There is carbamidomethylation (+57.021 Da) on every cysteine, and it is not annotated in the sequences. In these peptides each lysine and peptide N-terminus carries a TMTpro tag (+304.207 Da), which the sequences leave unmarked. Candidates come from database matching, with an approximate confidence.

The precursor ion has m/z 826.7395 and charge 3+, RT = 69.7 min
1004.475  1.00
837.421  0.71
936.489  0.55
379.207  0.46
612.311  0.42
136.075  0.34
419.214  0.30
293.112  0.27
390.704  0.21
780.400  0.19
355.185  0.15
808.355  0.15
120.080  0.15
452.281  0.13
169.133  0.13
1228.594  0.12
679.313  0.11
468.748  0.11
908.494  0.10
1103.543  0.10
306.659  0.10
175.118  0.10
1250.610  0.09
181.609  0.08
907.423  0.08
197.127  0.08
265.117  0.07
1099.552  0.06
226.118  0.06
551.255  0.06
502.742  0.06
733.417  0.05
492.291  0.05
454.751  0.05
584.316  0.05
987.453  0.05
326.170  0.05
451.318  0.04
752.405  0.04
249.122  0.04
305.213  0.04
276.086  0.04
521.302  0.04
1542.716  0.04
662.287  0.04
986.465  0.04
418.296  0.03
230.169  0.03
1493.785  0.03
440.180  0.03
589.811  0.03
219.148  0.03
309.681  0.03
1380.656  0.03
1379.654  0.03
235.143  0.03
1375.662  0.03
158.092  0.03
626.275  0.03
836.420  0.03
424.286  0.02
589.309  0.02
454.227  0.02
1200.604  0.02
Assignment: FCPAGVYEFVPVEQGDGFR 99%
Mods: only the fixed ones
Elemental formula: C108[13C]7H165N25[15N]2O32S
Monoisotopic mass: 2477.2010 Da
Neutral mass: 2477.197 Da
Order taken from the database: P3-A4, G15-D16, G17-F18
Fragment ions: imm. F at 120.080 | imm. Y at 136.075 | y1-NH3 at 158.092 | int VP-CO at 169.133 | y1 at 175.118 | int VP at 197.127 | int PAG at 226.118 | int YE-CO at 265.117 | int YE at 293.112 | whole tag at 305.213 | int PVE at 326.170 | y3 at 379.207 | a1 at 424.286 | int YEF at 440.180 | b1 at 452.281 | int PVEQ at 454.227 | y9^2 at 502.742 | y5 at 551.255 | a2 at 584.316 | b2 at 612.311 | int PVEQGD at 626.275 | y6-NH3 at 662.287 | y6 at 679.313 | a4 at 752.405 | b4 at 780.400 | y7 at 808.355 | b5 at 837.421 | y8 at 907.423 | a6 at 908.494 | b6 at 936.489 | y9-H2O at 986.465 | y9-NH3 at 987.453 | y9 at 1004.475 | b7 at 1099.552 | y10 at 1103.543 | a8 at 1200.604 | b8 at 1228.594 | y11 at 1250.610 | b9 at 1375.662 | y12 at 1379.654 | y12+i at 1380.656 | y13 at 1542.716

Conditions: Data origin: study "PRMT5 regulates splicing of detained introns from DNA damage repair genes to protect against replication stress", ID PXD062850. The sample is from Homo sapiens. Sample conditions: material: Merkel cell carcinoma cells. Proteins were proteolysed with trypsin. Acquired on Orbitrap Eclipse with HCD.